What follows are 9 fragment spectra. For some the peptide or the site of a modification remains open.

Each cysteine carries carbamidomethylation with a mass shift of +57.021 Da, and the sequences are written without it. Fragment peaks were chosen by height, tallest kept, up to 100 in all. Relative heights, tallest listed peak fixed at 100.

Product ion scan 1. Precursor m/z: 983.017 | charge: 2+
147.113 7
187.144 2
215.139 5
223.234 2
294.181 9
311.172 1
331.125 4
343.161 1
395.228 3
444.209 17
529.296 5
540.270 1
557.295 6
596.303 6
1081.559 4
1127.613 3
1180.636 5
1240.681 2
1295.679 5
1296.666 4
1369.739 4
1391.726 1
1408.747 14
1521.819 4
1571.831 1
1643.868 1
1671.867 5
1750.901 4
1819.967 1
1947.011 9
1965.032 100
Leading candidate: LTNDILDVSRIESNTFK
How sure: 0.99
Formula: C85H141N23O30; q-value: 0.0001; Precursor neutral mass: 1964.019 Da
Matched peaks: y1 at 147.113, a2 at 187.144, b2 at 215.139, y2 at 294.181, b3-H2O at 311.172, internal TND at 331.125, internal NDI at 343.161, y3 at 395.228, b4 at 444.209, a5 at 529.296, b5-NH3 at 540.270, b5 at 557.295, y5 at 596.303, y9 at 1081.559, b10 at 1127.613, y10 at 1180.636, b11 at 1240.681, y11 at 1295.679, b12 at 1369.739, y12-NH3 at 1391.726, y12 at 1408.747, y13 at 1521.819, a15 at 1643.868, b15 at 1671.867, y15 at 1750.901, parent at 1965.032

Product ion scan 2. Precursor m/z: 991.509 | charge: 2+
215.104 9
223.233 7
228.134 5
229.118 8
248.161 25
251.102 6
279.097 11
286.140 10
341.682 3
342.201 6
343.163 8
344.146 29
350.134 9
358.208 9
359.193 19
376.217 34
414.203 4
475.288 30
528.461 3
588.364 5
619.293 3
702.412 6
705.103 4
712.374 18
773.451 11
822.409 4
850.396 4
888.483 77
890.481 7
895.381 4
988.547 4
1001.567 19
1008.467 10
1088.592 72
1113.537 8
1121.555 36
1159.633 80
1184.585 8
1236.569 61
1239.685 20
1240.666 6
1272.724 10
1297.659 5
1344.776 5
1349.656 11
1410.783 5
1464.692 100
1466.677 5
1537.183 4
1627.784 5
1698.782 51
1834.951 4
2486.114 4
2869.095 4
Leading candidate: VENAGTLIAYLLCCSGIK
How sure: 0.90
Formula: C86H144N22O27S2; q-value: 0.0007; Precursor neutral mass: 1981.003 Da
Matched peaks: b2 at 229.118, b3 at 343.163, b4 at 414.203, y9 at 1113.537, y10 at 1184.585, y11 at 1297.659

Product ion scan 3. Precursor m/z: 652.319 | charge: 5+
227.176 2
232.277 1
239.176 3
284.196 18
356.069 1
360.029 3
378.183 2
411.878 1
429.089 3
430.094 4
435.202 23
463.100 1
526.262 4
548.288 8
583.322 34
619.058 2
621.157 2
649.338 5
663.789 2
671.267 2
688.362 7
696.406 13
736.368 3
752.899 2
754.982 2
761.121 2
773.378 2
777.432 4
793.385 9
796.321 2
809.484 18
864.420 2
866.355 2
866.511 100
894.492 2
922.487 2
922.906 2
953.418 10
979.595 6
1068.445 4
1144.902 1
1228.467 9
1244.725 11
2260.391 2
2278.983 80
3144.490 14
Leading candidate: LGLIPLRTDPGRFVMPHECDCGSTLGCAK
How sure: 0.90
Formula: C138H225N41O42S4; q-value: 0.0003; Precursor neutral mass: 3256.559 Da
Matched peaks: internal LI at 227.176, b3 at 284.196, y3 at 378.183, y4 at 435.202, y5 at 548.288, internal PLRTD at 583.322, y6 at 649.338, internal PGRFVM at 688.362, y7 at 736.368, y8 at 793.385, y14^2 at 796.321, y9 at 953.418, b9 at 979.595, y10 at 1068.445, y11 at 1228.467, y20 at 2278.983, y28 at 3144.490

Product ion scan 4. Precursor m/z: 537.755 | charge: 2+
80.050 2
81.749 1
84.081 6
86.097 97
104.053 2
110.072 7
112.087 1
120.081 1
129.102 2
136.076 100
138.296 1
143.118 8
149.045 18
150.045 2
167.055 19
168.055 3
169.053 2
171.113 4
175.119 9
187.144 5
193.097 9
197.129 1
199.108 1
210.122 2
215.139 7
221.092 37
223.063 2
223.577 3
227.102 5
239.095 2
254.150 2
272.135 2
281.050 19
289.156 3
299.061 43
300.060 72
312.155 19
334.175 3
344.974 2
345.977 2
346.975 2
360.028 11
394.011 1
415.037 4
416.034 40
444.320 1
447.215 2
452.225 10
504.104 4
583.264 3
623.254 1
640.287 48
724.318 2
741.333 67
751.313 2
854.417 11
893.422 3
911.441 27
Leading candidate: YGLTGMYNR
How sure: 0.99
Formula: C47H71N13O14S; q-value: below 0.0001; Precursor neutral mass: 1073.495 Da
Matched peaks: imm. L/I at 86.097, imm. M at 104.053, imm. R-NH3 at 112.087, imm. Y at 136.076, internal GL-CO at 143.118, internal GL at 171.113, y1 at 175.119, internal LT-CO at 187.144, a2 at 193.097, internal LT-H2O at 197.129, internal LT at 215.139, b2 at 221.092, y2-NH3 at 272.135, b3 at 334.175, y8-H2O^2 at 447.215, y3 at 452.225, y4 at 583.264, y5-NH3 at 623.254, y5 at 640.287, y6 at 741.333, y7 at 854.417, y8-H2O at 893.422, y8 at 911.441

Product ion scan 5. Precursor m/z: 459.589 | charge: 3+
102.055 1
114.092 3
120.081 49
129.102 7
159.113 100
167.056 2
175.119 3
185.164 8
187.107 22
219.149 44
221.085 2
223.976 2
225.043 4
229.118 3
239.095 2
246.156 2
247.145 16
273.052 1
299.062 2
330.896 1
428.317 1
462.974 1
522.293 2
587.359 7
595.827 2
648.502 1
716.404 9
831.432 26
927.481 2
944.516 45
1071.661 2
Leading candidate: SVFVLDEQGKVR
How sure: 0.99
Formula: C61H101N17O19; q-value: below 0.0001; Precursor neutral mass: 1375.745 Da
Matched peaks: imm. E at 102.055, imm. F at 120.081, a2 at 159.113, y1 at 175.119, b2 at 187.107, internal VF-CO at 219.149, internal LD at 229.118, internal VF at 247.145, y9^2 at 522.293, y5 at 587.359, y10^2 at 595.827, y6 at 716.404, y7 at 831.432, y8-NH3 at 927.481, y8 at 944.516

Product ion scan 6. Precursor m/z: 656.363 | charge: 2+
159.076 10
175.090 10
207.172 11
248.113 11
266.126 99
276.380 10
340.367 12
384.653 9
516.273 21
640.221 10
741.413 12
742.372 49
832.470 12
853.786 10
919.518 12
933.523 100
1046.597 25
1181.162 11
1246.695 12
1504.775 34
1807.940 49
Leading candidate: GAHITAVYPVGAR
How sure: 0.90
Formula: C59H94N18O16; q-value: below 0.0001; Precursor neutral mass: 1310.711 Da
Matched peaks: b3-H2O at 248.113, b3 at 266.126, y8 at 832.470, y9 at 933.523, y10 at 1046.597

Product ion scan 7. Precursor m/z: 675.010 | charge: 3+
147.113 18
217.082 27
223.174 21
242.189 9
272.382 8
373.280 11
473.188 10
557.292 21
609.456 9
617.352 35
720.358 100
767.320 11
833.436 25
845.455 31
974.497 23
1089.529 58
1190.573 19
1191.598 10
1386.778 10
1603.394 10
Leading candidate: KDDVVYLTDEDIEDLLK
How sure: 0.99
Formula: C89H143N19O34; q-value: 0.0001; Precursor neutral mass: 2022.008 Da
Matched peaks: y1 at 147.113, internal TD at 217.082, y3 at 373.280, internal DEDI at 473.188, b5 at 557.292, y5 at 617.352, b6 at 720.358, b7 at 833.436, y7 at 845.455, y8 at 974.497, y9 at 1089.529, y10 at 1190.573

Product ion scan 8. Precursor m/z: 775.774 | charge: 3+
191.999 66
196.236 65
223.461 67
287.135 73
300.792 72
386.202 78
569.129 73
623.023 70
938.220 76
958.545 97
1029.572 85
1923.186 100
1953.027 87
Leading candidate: ASQVKDKPVMIVANTVKGNGIR
How sure: 0.60
Runners-up: none of these - 0.40
Precursor neutral mass: 2324.300 Da
Matched peaks: b3 at 287.135, b4 at 386.202, y9 at 958.545, y10 at 1029.572

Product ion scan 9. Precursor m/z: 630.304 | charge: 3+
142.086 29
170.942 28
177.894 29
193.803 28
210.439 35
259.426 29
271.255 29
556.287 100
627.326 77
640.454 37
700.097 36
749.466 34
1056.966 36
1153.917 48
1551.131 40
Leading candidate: AETVELEDFDIAFSFR
How sure: 0.60
Runners-up: none of these - 0.40
Precursor neutral mass: 1887.890 Da
Matched peaks: y4 at 556.287, y5 at 627.326

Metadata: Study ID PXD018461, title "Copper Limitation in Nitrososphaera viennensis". The analysed material came from Nitrososphaera viennensis EN76. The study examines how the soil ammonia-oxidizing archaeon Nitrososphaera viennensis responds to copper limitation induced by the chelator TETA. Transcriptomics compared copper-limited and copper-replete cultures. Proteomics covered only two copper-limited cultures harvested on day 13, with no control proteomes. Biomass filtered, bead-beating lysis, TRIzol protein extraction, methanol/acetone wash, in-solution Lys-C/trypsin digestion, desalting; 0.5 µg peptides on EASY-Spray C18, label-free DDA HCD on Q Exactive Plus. Protease used: trypsin. Analysis was carried out on Q Exactive Plus. Fragment peaks have been charge-reduced to 1+ wherever their charge could be determined.